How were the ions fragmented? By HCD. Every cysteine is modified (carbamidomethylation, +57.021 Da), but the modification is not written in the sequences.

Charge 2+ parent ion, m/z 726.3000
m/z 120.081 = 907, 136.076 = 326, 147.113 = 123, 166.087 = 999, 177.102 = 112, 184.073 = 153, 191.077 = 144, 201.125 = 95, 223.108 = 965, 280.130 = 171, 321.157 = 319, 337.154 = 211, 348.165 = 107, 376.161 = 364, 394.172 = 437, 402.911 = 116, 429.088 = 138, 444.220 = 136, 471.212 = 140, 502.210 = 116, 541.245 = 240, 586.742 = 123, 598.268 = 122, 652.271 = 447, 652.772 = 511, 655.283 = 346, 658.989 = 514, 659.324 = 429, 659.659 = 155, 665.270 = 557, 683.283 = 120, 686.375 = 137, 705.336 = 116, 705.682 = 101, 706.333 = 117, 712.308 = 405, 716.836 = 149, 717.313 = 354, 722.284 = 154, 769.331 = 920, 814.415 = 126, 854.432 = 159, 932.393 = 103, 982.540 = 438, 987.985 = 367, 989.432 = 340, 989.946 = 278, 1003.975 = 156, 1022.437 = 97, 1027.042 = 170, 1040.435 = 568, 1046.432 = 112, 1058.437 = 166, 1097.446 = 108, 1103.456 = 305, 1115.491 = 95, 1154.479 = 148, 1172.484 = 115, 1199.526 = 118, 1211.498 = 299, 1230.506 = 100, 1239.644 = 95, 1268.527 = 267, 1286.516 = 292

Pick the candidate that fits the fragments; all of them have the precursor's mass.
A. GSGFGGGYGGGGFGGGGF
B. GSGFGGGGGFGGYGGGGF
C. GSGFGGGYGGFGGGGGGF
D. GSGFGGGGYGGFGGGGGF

The answer is A, GSGFGGGYGGGGFGGGGF.

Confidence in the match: 0.90
Ions assigned:
166.087 → y1
223.108 → y2
280.130 → y3
337.154 → y4
394.172 → y5
541.245 → y6
598.268 → y7
655.283 → y8
712.308 → y9
769.331 → y10
932.393 → y11
1046.432 → y13
1103.456 → y14
683.283 → b8
1058.437 → b13
1172.484 → b15
1286.516 → b17
184.073 → b3-H2O
502.210 → b7-H2O
665.270 → b8-H2O
722.284 → b9-H2O
1040.435 → b13-H2O
1097.446 → b14-H2O
1154.479 → b15-H2O
1211.498 → b16-H2O
1268.527 → b17-H2O
120.081 → F immonium
136.076 → Y immonium